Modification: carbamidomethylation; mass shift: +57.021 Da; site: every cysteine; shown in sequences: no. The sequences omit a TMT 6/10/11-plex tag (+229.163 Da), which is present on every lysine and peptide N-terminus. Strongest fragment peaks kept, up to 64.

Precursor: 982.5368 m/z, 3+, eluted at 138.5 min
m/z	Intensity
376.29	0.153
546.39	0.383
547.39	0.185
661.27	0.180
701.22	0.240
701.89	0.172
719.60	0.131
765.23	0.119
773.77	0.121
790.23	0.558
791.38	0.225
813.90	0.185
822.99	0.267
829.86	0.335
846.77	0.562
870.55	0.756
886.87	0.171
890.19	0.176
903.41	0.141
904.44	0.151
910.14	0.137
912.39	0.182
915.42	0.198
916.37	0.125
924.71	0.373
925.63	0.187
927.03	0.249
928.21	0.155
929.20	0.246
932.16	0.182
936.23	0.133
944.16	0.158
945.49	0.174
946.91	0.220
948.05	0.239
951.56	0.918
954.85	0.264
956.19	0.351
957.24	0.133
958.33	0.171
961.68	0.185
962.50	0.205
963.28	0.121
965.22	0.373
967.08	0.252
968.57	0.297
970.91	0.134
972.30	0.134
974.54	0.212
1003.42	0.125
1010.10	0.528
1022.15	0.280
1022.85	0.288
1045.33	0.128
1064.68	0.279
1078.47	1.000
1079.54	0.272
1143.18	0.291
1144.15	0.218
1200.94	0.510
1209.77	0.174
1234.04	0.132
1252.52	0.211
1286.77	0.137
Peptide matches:
1. VDKIEELDQENEAALEN[Deamidated]GIK 95%
Mods: deamidation on N17
Chemical formula: C119[13C]12H216N27[15N]3O45
Precursor mass error: +1.2 ppm
Cleavages seen: 7 of 19
Observed mass: 2944.589 Da
Peak labels:
376.29 y1 +K
546.39 y3 +GI
661.27 y4 +N[Deamidated]
790.23 y5 +E
903.41 y6 +L
974.54 y7 +A
829.86 b10(2+)
1022.15 b14(2+)
1078.47 b15(2+) +L
1143.18 b16(2+) +E
1200.94 b17(2+) +N[Deamidated]
547.39 y3+i
791.38 y5+i

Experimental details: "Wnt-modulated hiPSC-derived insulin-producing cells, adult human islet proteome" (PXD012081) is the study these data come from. Derived from Homo sapiens. Sample details: run type: fraction series; material: hiPSC-derived pancreatic endocrine cells and adult pancreatic islets (mixed in TMT pool); extract: basic pH reversed-phase peptide fraction. Cleaved with trypsin. Acquisition: CID on Orbitrap Fusion. The fragment scans are low resolution (about ±0.5 m/z).